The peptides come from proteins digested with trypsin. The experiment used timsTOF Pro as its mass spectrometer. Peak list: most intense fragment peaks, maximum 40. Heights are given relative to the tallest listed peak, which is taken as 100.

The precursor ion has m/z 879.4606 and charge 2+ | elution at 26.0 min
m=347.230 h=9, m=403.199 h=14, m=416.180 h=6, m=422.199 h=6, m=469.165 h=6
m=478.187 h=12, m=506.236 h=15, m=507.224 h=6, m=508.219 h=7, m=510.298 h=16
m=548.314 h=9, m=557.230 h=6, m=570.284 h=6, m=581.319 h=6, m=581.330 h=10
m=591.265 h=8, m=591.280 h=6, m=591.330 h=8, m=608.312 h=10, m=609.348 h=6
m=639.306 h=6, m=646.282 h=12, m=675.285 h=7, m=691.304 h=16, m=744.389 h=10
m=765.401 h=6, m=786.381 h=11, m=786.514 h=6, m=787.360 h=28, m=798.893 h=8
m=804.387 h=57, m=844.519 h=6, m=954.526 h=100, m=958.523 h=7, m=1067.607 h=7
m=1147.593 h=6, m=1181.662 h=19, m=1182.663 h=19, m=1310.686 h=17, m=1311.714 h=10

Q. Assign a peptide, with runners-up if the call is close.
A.
1) AAAAYENLPLYAYISK	99%

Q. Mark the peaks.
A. y3 at 347.230 | y4 at 510.298 | y5 at 581.330 | y6 at 744.389 | y8 at 954.526 | y9 at 1067.607 | y10 at 1181.662 | y10++ at 591.330 | y11 at 1310.686 | b7 at 691.304 | b8 at 804.387 | b8-H2O at 786.381 | b8-NH3 at 787.360 | y10 isotope at 1182.663

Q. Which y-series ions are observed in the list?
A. y3, y4, y5, y6, y8, y9, y10 and y11.

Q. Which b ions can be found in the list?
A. b7 and b8.